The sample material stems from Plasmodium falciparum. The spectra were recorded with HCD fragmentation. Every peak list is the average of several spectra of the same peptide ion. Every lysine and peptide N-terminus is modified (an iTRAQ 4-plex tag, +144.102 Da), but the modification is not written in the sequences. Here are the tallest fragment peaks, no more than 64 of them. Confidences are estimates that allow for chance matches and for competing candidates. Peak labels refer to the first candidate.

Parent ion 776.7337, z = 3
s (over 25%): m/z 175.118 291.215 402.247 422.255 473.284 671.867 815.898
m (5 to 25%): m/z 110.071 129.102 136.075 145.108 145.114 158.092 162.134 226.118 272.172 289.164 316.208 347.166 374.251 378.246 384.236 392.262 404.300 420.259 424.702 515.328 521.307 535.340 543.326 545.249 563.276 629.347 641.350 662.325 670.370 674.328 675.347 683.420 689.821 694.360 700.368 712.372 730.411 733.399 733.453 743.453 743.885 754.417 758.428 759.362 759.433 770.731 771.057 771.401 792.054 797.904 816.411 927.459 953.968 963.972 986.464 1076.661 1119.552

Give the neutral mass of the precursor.
M = (m/z − 1.00728) × 3 = 2327.179 Da.

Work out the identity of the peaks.
291.215 [y1 +K], 422.255 [y2 +M], 535.340 [y3 +I], 671.867 [y8(2+)], 797.904 [y10(2+) +HD], 963.972 [y14(2+)], 289.164 [b2 +GS], 402.247 [b3 +I], 473.284 [b4 +A], 986.464 [b9], 694.360 [b11(2+) +KE], 815.898 [b13(2+) +NE], 953.968 [b15(2+) +YI], 384.236 [b3-18], 374.251 [a3], 770.731 [p-18(3+)], 771.057 [p-17(3+)], 110.071 [imm(H)], 136.075 [imm(Y)], 145.108 [intact tag], 771.401 [p-17(3+)+i], 816.411 [b13(2+)+i]

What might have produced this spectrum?
GSIASSSHDKENEYIMK
Confidence: very high, 99%

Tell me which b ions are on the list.
b2, b3, b4, b9, b11, b13 and b15.